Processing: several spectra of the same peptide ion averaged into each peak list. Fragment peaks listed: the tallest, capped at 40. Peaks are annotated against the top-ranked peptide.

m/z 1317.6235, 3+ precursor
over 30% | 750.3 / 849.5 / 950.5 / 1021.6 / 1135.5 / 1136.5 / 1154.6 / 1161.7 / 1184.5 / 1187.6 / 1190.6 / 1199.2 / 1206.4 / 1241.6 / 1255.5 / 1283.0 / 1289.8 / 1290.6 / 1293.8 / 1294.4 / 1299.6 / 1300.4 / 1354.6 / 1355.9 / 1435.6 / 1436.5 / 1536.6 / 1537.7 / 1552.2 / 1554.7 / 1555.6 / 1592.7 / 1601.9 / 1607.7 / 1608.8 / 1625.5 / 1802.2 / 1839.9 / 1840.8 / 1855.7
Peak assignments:
750.3: y7
849.5: y8
950.5: y9
1021.6: y10
1135.5: y11
1206.4: y12
1435.6: y15
1536.6: y16
1607.7: y17
1839.9: y19
1199.2: y25²⁺
1299.6: y27²⁺
1184.5: b11
1255.5: b12
1354.6: b13
1554.7: b15
1552.2: b32²⁺
1802.2: b37²⁺
1136.5: y11 13C
1436.5: y15 13C
1537.7: y16 13C
1555.6: b15 13C
1608.8: y17 13C
1840.8: y19 13C
Top candidate: ITGGDNDGKYYAVTVANDGTVTMATGATANATVTDANTTK
Estimated confidence: 90%
Mods: none
Formula: C164H264N46O65S
Taxon: Escherichia coli

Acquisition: In terms of species, the sample is from Escherichia coli. Fragmentation by CID. MS2 resolution: low (0.5 m/z tolerance).